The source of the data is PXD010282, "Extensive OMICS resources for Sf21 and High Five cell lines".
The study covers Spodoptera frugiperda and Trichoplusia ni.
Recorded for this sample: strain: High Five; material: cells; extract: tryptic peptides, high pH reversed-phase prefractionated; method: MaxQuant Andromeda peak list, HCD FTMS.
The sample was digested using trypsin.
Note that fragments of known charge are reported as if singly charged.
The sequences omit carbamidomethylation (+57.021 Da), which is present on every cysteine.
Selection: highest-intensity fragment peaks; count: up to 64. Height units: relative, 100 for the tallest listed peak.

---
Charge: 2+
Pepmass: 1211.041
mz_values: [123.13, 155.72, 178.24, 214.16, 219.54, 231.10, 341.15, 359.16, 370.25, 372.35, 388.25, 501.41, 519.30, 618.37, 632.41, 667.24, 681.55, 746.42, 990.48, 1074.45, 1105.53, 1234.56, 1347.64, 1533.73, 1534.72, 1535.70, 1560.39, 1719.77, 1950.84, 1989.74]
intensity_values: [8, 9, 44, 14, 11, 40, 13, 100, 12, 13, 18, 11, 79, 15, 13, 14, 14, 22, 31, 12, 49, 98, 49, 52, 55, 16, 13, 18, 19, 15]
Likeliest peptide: TEQLDDGEWIEDEDQVMQLK 99%
Chemical formula: C102H157N25O41S
Calculated monoisotopic mass: 2420.0690 Da
Bond coverage: 12 of 19
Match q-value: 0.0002
Organism: Trichoplusia ni
Precursor neutral mass: 2420.067 Da
Peak annotations:
  388.25 y3
  519.30 y4
  618.37 y5
  746.42 y6
  990.48 y8
  1105.53 y9
  1234.56 y10
  1347.64 y11
  1533.73 y12
  1719.77 y14
  231.10 b2
  359.16 b3
  1074.45 b9
  370.25 y3-H2O
  341.15 b3-H2O
  1534.72 y12 M+1